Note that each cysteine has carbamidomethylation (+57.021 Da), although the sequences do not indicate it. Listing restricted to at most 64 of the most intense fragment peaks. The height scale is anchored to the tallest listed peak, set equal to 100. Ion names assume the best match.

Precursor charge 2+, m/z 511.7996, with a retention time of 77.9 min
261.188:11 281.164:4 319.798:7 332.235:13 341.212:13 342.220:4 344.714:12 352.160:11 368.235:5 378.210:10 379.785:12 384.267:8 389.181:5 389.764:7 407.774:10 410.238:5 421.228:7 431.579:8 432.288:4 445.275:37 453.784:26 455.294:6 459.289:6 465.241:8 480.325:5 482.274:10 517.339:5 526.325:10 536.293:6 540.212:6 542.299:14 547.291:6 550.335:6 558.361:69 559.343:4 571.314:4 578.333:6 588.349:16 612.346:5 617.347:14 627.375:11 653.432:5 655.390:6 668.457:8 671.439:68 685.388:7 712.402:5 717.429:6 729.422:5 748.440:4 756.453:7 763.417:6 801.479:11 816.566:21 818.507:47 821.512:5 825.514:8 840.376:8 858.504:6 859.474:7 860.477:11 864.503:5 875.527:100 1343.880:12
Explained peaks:
  445.275 y4
  558.361 y5
  671.439 y6
  818.507 y7
  875.527 y8
  352.160 b3
  465.241 b4
  578.333 b5
  763.417 b7
  801.479 y7-NH3
  858.504 b8-H2O
  859.474 b8-NH3
  550.335 a5
Assignment: FGFLLNALK - very high
Calculated mass: 1021.5961 Da; Error: -11.1 ppm; Cleavages seen: 6 of 8; Observed mass: 1021.585 Da

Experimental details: Protein digestion was performed with trypsin. The instrument was timsTOF Pro.